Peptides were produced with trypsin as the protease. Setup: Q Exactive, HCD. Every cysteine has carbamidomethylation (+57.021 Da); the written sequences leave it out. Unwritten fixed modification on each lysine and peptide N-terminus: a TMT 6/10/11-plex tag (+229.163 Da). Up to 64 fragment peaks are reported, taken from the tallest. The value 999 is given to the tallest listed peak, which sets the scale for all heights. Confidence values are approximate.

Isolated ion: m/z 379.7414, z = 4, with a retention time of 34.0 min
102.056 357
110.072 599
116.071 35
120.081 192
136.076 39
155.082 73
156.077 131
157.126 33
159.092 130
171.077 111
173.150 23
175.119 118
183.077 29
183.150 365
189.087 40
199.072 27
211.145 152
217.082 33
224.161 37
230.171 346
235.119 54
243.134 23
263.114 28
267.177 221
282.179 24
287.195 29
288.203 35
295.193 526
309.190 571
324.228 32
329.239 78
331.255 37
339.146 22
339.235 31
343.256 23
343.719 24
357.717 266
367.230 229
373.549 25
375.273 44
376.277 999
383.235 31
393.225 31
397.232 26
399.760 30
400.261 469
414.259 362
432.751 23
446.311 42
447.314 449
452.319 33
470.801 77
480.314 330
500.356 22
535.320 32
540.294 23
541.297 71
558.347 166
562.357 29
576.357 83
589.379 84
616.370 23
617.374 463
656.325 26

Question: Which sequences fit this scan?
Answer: HLHPLLEAK
Match confidence: 0.99
Alternatives: nothing close

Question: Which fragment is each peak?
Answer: 102.056: E immonium, 110.072: H immonium, 183.150: int PL-CO, 211.145: int PL, 224.161: y2 2+, 230.171: whole tag, 235.119: int HP, 243.134: int LE, 309.190: b3 2+, 324.228: int PLL, 339.235: a1, 357.717: b4 2+, 367.230: b1, 376.277: y1, 414.259: b5 2+, 447.314: y2, 452.319: a2, 470.801: b6 2+, 480.314: b2, 535.320: b7 2+, 558.347: y3-H2O, 576.357: y3, 589.379: a3, 617.374: b3

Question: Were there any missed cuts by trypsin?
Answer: No.

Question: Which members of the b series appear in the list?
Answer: b1, b2, b3, b4, b5, b6 and b7.

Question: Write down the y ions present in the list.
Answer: y1, y2 and y3.